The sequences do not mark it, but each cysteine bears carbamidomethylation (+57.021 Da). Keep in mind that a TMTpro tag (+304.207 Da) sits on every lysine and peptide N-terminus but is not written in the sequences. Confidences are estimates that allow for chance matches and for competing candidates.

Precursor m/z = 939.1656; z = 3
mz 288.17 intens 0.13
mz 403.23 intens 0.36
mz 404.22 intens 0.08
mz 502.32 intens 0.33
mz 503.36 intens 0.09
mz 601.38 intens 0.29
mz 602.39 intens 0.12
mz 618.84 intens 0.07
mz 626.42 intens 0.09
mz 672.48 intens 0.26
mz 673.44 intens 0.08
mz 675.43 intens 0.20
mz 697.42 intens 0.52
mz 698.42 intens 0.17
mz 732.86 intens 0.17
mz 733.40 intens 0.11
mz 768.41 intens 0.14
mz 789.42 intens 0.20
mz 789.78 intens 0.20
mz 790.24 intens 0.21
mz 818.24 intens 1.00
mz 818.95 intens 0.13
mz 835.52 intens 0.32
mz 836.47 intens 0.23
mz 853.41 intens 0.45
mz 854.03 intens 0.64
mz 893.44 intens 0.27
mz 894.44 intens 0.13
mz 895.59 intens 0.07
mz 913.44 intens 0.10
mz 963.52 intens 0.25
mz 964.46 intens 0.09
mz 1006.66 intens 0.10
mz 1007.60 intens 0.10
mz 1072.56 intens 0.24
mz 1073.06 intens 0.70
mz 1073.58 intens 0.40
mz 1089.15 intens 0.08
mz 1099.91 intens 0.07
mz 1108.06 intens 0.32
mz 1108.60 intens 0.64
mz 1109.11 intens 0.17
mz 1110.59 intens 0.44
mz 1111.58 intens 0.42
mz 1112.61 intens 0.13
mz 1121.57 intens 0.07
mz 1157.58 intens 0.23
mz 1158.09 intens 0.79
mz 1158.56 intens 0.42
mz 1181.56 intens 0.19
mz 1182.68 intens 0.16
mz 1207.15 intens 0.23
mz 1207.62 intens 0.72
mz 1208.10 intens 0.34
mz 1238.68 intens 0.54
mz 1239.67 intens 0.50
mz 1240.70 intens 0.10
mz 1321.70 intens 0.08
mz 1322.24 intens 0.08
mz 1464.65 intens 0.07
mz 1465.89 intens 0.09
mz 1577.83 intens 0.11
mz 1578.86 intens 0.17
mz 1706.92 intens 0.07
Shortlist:
1. SAYAPVLDDLDLGAFQYAVVDLR - near certain, 99%
Modifications: only the fixed ones; Molecular formula: C123[13C]7H200N28[15N]2O39; Calculated mass: 2814.4765 Da; Error: -0.5 ppm; Intensity explained: 62%; Bond coverage: 18 of 22; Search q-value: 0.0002; Protein match: Hydrolase, alpha/beta fold family (KY5_6285c, A0A291QIM4); Residues: 29-51; Protein's organism: Streptomyces formicae; Precursor neutral mass: 2814.475 Da; Residues the ladder does not order: S1-Y3, P5-V6, L22-R23
Marked peaks:
y2: 288.17
y3: 403.23
y3 13C: 404.22
y4: 502.32
y4 13C: 503.36
y5: 601.38
y5 13C: 602.39
b9++: 618.84
b3: 626.42
y6: 672.48
y6 13C: 673.44
b10++: 675.43
b4: 697.42
b4 13C: 698.42
b11++: 732.86
b12++: 789.78
y14++: 790.24
b13++: 818.24
y7: 835.52
b14++: 853.41
b6: 893.44
b6 13C: 894.44
y8: 963.52
y8 13C: 964.46
b7: 1006.66
b17++: 1072.56
b18++: 1108.06
y9: 1110.59
b8: 1121.57
b19++: 1158.09
y10: 1181.56
y10 13C: 1182.68
b20++: 1207.62
y11: 1238.68
y11 13C: 1239.67
b11: 1464.65
b12: 1577.83

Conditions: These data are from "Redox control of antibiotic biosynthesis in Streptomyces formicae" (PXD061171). The sample was taken from Streptomyces formicae. Conditions of this sample: material: whole-cell biomass; medium: SFM agar; time: 5 days growth. The protease used was trypsin. For these measurements the instrument was Orbitrap Eclipse and fragmentation was done by CID. The fragment scans are low resolution (about ±0.5 m/z).